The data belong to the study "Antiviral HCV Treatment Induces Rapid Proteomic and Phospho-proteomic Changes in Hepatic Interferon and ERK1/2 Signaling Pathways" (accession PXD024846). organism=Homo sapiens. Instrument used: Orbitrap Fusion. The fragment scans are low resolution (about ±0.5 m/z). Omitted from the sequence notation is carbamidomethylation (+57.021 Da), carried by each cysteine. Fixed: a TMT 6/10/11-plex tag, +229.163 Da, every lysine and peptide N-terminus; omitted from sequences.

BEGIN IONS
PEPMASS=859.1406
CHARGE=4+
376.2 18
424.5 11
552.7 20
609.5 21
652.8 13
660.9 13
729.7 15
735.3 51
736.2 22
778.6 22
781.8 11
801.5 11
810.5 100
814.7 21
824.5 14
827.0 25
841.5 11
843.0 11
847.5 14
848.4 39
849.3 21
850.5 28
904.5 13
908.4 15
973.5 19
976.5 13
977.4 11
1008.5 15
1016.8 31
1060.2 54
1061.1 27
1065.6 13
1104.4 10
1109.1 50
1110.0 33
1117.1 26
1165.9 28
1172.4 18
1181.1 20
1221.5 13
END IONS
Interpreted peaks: no assignments
Peptide candidates: unassigned
Measured neutral mass: 3432.533 Da